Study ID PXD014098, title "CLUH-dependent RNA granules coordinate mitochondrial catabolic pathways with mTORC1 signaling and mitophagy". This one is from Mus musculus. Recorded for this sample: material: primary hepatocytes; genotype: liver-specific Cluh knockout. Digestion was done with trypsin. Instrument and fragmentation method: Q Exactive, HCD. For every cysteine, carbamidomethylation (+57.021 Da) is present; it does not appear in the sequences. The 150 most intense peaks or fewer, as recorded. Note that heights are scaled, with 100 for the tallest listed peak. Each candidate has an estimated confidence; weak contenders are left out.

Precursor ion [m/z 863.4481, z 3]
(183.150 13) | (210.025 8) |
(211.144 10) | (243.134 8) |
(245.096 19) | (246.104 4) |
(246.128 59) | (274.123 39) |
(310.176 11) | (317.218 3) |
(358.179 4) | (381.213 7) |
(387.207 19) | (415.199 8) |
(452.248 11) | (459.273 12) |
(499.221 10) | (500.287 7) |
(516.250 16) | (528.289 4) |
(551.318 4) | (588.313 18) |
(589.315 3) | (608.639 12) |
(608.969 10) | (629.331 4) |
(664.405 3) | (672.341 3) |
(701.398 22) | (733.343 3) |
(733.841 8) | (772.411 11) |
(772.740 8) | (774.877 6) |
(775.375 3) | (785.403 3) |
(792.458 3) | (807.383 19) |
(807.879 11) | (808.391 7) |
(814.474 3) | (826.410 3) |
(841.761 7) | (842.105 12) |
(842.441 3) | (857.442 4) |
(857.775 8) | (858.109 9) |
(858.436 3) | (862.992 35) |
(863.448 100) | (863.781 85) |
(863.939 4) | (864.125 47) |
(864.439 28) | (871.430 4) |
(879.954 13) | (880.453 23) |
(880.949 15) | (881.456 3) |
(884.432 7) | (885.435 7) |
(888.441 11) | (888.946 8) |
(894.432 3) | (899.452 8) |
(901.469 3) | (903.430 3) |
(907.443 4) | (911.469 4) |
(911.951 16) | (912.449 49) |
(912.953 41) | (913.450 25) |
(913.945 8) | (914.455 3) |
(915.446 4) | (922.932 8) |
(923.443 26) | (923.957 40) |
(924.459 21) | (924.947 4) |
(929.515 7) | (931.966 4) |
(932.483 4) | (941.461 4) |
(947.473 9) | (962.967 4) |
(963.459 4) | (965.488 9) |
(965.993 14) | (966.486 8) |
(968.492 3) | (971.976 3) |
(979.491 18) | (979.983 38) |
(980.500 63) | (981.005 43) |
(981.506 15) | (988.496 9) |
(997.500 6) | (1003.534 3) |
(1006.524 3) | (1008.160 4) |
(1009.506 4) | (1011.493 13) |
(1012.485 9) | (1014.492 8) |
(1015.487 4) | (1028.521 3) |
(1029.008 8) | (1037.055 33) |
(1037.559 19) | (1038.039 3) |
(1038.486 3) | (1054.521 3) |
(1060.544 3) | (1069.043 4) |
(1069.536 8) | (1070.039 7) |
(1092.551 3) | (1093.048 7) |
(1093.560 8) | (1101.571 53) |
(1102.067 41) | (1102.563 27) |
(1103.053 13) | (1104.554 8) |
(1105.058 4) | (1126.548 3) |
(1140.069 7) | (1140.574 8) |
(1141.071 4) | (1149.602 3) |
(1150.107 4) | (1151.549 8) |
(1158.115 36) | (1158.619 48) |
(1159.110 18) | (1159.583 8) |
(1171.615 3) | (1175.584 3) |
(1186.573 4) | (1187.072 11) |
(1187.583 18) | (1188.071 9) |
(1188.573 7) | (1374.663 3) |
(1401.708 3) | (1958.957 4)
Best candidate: CLIEILASRTNEQMHQLVAAYK
Posterior probability: 99%
Mods: only the fixed ones
Mass error: -1.0 ppm
Intensity explained: 50%
Bonds covered: 14 of 21
Fragment assignments:
| m/z | ion |
|---|---|
| 243.134 | int(IE) |
| 246.128 | a2+ |
| 274.123 | b2+ |
| 310.176 | y2+ |
| 381.213 | y3+ |
| 387.207 | b3+ |
| 452.248 | y4+ |
| 516.250 | b4+ |
| 551.318 | y5+ |
| 629.331 | b5+ |
| 664.405 | y6+ |
| 772.411 | y20+++ |
| 772.740 | y20+++ isotope |
| 792.458 | y7+ |
| 857.442 | precursor-H2O+++ |
| 857.775 | precursor-NH3+++ |
| 858.109 | precursor-NH3+++ isotope |
| 863.448 | precursor+++ |
| 863.781 | precursor+++ isotope |
| 888.441 | y15++ |
| 888.946 | y15++ isotope |
| 915.446 | y16-NH3++ |
| 923.957 | y16++ |
| 924.459 | y16++ isotope |
| 929.515 | y8+ |
| 962.967 | b16++ |
| 971.976 | y17-NH3++ |
| 980.500 | y17++ |
| 981.005 | y17++ isotope |
| 981.506 | y17++ 2nd isotope |
| 1028.521 | y18-NH3++ |
| 1037.055 | y18++ |
| 1037.559 | y18++ isotope |
| 1060.544 | y9+ |
| 1069.043 | b18++ |
| 1069.536 | b18++ isotope |
| 1070.039 | b18++ 2nd isotope |
| 1092.551 | y19-H2O++ |
| 1093.048 | y19-NH3++ |
| 1101.571 | y19++ |
| 1102.067 | y19++ isotope |
| 1102.563 | y19++ 2nd isotope |
| 1104.554 | b19++ |
| 1105.058 | b19++ isotope |
| 1140.069 | b20++ |
| 1140.574 | b20++ isotope |
| 1141.071 | b20++ 2nd isotope |
| 1149.602 | y20-NH3++ |
| 1150.107 | y20-NH3++ isotope |
| 1158.115 | y20++ |
| 1158.619 | y20++ isotope |